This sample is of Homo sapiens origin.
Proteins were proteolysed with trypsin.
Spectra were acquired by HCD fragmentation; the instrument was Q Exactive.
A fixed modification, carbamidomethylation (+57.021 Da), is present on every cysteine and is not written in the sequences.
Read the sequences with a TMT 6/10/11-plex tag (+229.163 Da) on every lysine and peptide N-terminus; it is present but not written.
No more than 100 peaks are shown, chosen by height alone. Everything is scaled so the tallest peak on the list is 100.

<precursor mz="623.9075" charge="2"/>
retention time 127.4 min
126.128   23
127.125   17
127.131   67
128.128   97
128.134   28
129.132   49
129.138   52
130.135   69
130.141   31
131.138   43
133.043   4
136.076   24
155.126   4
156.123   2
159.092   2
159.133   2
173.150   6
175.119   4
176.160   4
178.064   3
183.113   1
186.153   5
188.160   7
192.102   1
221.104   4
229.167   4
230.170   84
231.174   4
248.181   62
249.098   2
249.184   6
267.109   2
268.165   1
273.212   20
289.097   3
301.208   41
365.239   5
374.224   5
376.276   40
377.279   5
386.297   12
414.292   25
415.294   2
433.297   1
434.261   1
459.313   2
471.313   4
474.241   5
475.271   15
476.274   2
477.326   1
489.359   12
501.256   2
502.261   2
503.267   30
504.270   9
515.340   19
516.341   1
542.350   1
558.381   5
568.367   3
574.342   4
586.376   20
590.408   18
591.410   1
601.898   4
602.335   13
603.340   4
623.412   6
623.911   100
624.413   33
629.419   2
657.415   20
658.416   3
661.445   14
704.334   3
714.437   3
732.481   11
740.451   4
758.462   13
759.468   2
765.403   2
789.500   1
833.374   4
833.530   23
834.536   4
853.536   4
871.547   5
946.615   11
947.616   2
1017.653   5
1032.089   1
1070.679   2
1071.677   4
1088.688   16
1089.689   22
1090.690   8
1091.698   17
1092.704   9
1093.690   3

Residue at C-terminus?
Lysine, symbol K.

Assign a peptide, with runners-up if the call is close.
AITAATLK
Probability: 99%

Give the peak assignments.
126.13 reporter, 127.13 reporter, 127.13 reporter, 128.13 reporter, 128.13 reporter, 129.13 reporter, 129.14 reporter, 130.14 reporter, 130.14 reporter, 131.14 reporter, 230.17 whole tag, 231.17 whole tag M+1, 273.21 a1, 301.21 b1, 376.28 y1, 377.28 y1 M+1, 386.30 a2, 414.29 b2, 415.29 b2 M+1, 489.36 y2, 515.34 b3, 516.34 b3 M+1, 558.38 a4, 568.37 b4-H2O, 586.38 b4, 590.41 y3, 591.41 y3 M+1, 623.91 parent^2, 624.41 parent^2 M+1, 629.42 a5, 657.42 b5, 658.42 b5 M+1, 661.45 y4, 732.48 y5, 740.45 b6-H2O, 758.46 b6, 759.47 b6 M+1, 833.53 y6, 834.54 y6 M+1, 853.54 b7-H2O, 871.55 b7, 946.62 y7, 947.62 y7 M+1